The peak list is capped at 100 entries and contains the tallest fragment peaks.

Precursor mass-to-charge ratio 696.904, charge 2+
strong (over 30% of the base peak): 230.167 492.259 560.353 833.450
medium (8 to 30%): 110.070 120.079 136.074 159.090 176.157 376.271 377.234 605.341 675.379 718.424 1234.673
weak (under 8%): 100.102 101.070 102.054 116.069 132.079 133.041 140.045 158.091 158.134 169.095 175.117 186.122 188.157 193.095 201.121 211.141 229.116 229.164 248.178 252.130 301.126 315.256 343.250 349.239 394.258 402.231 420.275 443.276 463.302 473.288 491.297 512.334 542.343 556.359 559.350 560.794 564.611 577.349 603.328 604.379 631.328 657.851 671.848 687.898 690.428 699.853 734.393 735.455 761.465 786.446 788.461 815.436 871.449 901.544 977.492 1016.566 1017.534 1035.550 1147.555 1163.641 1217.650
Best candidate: [TMT6plex]-FDILDPSK[TMT6plex], 0.99
Modified residues: a TMT 6/10/11-plex tag on the N-terminus and a TMT 6/10/11-plex tag on K8
Elemental formula: C59[13C]8H107N11[15N]2O18
Theoretical neutral mass: 1391.8066 Da
Cleavages seen: 7 of 7
Protein: non-specific serine/threonine protein kinase (NEMVEDRAFT_v1g199941, A7RP15)
Protein's organism: Nematostella vectensis
Measured neutral mass: 1391.793 Da
Stretches of unproven order: none
Fragment assignments: 376.27: y1, 463.30: y2, 560.35: y3, 675.38: y4, 788.46: y5, 901.54: y6, 1016.57: y7, 377.23: b1, 492.26: b2, 605.34: b3, 718.42: b4, 833.45: b5, 1017.53: b7, 542.34: y3-H2O, 815.44: b5-H2O, 349.24: a1, 577.35: a3, 690.43: a4, 687.90: precursor-H2O 2+, 201.12: int DI-CO, 229.12: int DI, 120.08: Imm-F, 230.17: cleaved tag

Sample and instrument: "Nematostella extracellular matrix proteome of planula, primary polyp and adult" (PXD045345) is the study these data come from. The specimen is from Nematostella vectensis. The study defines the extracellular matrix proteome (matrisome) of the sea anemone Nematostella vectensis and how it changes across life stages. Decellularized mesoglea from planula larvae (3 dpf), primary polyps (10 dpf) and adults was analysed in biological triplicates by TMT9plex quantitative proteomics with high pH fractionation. Recorded for this sample: material: decellularized mesoglea (extracellular matrix). Digestion was done with trypsin. Data acquired on Q Exactive.